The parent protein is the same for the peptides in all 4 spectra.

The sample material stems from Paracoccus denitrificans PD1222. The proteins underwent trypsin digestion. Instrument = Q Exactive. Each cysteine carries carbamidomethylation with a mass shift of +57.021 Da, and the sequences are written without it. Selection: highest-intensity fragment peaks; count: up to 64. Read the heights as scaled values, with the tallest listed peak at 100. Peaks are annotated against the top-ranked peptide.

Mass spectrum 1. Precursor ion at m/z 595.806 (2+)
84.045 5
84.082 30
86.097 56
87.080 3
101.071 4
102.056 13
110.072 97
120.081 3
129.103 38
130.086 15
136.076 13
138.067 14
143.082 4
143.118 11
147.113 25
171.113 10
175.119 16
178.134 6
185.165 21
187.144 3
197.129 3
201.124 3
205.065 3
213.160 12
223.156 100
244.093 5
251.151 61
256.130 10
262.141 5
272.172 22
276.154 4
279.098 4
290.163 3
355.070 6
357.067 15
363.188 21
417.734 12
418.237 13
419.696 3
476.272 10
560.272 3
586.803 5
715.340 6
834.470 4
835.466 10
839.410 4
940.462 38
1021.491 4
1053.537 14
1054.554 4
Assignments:
  147.113 y1 +K
  276.154 y2 +E
  363.188 y3 +S
  476.272 y4 +L
  839.410 y7 +YAE
  940.462 y8 +T
  1053.537 y9 +I
  251.151 b2 +HI
  715.340 b6
  129.103 y1-18
  130.086 y1-17
  223.156 a2
  586.803 precursor-18(2+)
  201.124 internal LS
  84.045 imm(E-18)
  84.082 imm(K-17)
  86.097 imm(L/I)
  102.056 imm(E)
  110.072 imm(H)
  136.076 imm(Y)
Leading candidate: HITYAELSEK
Reliability: 99%

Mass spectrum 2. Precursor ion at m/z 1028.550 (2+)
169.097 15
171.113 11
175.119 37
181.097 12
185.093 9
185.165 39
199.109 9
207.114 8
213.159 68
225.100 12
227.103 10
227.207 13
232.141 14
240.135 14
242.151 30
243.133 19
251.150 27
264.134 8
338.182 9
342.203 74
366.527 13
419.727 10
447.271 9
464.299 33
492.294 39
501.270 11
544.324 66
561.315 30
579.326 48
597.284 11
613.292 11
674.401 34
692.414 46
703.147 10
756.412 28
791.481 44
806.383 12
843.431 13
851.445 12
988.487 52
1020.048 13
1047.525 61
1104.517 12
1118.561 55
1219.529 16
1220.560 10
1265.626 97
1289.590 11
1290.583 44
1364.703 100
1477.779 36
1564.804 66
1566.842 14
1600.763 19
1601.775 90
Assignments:
  175.119 y1 +R
  544.324 y5
  756.412 y7 +PD
  843.431 y8 +S
  1047.525 y10 +GF
  1118.561 y11 +A
  1265.626 y12 +F
  1364.703 y13 +V
  1477.779 y14 +I
  1564.804 y15 +S
  851.445 y16(2+) +H
  171.113 b2 +IG
  242.151 b3 +A
  492.294 b5 +IH
  579.326 b6 +S
  692.414 b7 +I
  791.481 b8 +V
  561.315 b6-18
  674.401 b7-18
  464.299 a5
  1020.048 precursor-17(2+)
  185.093 internal SP
  185.165 internal IV-28
  213.159 internal IV
  225.100 internal HS
  251.150 internal IH
  338.182 internal IHS
Leading candidate: IGAIHSIVFAGFSPDALANR
Reliability: 99%

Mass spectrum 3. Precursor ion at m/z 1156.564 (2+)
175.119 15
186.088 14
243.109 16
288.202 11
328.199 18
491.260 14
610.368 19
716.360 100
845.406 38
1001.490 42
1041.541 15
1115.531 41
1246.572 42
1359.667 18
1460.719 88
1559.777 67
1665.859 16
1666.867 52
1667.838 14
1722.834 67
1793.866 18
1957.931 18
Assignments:
  175.119 y1 +R
  288.202 y2 +L
  716.360 y6
  845.406 y7 +E
  1001.490 y9 +GV
  1115.531 y10 +N
  1246.572 y11 +M
  1359.667 y12 +L
  1460.719 y13 +T
  1559.777 y14 +V
  1722.834 y15 +Y
  1793.866 y16 +A
  186.088 b2 +GQ
  243.109 b3 +G
Leading candidate: GQGIYAYVTLMNGVEPSDELR
Reliability: 99%

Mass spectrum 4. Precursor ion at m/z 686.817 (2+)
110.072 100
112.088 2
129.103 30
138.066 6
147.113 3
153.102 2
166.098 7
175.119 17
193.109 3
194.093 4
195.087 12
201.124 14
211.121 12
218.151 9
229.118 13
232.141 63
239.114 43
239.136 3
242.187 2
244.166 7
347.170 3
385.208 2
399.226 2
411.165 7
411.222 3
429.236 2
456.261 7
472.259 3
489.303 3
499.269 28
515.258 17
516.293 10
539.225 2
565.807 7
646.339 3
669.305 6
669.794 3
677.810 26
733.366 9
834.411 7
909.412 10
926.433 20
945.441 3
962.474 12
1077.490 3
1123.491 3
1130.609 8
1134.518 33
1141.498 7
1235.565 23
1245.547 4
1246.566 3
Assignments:
  175.119 y1 +R
  232.141 y2 +G
  347.170 y3 +D
  646.339 y5 +WI
  733.366 y6 +S
  834.411 y7 +T
  962.474 y8 +Q
  1077.490 y9 +D
  1134.518 y10 +G
  1235.565 y11 +T
  239.114 b2 +HT
  411.165 b4 +GD
  539.225 b5 +Q
  1141.498 b10
  945.441 y8-17
  1123.491 b10-18
  211.121 a2
  677.810 precursor-18(2+)
  201.124 internal ID-28
  229.118 internal ID
  110.072 imm(H)
  112.088 imm(R-17)
Leading candidate: HTGDQTSWIDGR
Reliability: 99%

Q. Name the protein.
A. Acetyl-coenzyme A synthetase (acsA, A1BAR9).

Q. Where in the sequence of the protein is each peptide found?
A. HITYAELSEK (109-118), IGAIHSIVFAGFSPDALANR (157-176), HTGDQTSWIDGR (222-233), GQGIYAYVTLMNGVEPSDELR (558-578).

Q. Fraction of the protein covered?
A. Together they cover 63 out of 651 residues (10%).